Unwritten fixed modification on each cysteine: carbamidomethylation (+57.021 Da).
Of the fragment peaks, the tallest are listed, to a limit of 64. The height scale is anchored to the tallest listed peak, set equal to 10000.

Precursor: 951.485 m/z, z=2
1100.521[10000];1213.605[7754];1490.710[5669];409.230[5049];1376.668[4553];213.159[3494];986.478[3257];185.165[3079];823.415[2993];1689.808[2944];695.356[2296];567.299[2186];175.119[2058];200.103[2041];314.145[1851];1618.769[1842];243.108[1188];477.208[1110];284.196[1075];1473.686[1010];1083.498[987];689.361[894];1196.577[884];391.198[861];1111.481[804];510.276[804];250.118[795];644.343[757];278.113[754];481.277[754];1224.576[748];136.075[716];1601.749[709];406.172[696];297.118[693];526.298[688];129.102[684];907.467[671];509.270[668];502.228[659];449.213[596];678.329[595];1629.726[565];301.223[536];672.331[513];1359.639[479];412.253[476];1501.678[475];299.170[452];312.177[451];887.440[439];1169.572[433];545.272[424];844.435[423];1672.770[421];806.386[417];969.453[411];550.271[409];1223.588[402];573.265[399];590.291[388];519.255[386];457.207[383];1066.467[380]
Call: LVAQNYINYQQGTPHR
Estimated probability: 0.99
Modifications: none; Calculated mass: 1900.9544 Da; Matched intensity: 87%; Bonds covered: 14 of 15; Protein's organism: Homo sapiens; Observed mass: 1900.955 Da; Stretches of unproven order: L1-V2
Explained peaks:
1100.521[10000] "y9";1213.605[7754] "y10";1490.710[5669] "y12";409.230[5049] "y3";1376.668[4553] "y11";213.159[3494] "b2";986.478[3257] "y8";185.165[3079] "a2";823.415[2993] "y7";1689.808[2944] "y14";695.356[2296] "y6";567.299[2186] "y5";175.119[2058] "y1";200.103[2041] "int(AQ)";314.145[1851] "int(AQN)";1618.769[1842] "y13";243.108[1188] "int(QN)";477.208[1110] "int(AQNY)";284.196[1075] "b3";1473.686[1010] "y12-17";1083.498[987] "y9-17";689.361[894] "b6";1196.577[884] "y10-17";391.198[861] "int(NYI)";1111.481[804] "?";510.276[804] "y4";250.118[795] "int(NY-28)";644.343[757] "?";278.113[754] "int(NY)";481.277[754] "?";1224.576[748] "?";136.075[716] "immonium Y";1601.749[709] "y13-17";406.172[696] "int(QNY)";297.118[693] "?";526.298[688] "b5";129.102[684] "?";907.467[671] "?";509.270[668] "b5-17";502.228[659] "?";449.213[596] "?";678.329[595] "y6-17";1629.726[565] "?";301.223[536] "?";672.331[513] "b6-17";1359.639[479] "y11-17";412.253[476] "b4";1501.678[475] "?";299.170[452] "int(VAQ)";312.177[451] "y2";887.440[439] "?";1169.572[433] "?";545.272[424] "?";844.435[423] "?";1672.770[421] "y14-17";806.386[417] "y7-17";969.453[411] "y8-17";550.271[409] "y5-17";1223.588[402] "?";573.265[399] "?";590.291[388] "?";519.255[386] "int(QNYI)";457.207[383] "?";1066.467[380] "?"

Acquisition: In terms of species, the sample is from Homo sapiens. Conditions of this sample: clinical group: histologically normal; time: fetal; material: gut; extract: basic reversed-phase peptide fractionation; method: basic reversed-phase fractionation, LTQ Orbitrap Elite; fraction: 20. How were the ions fragmented? By HCD.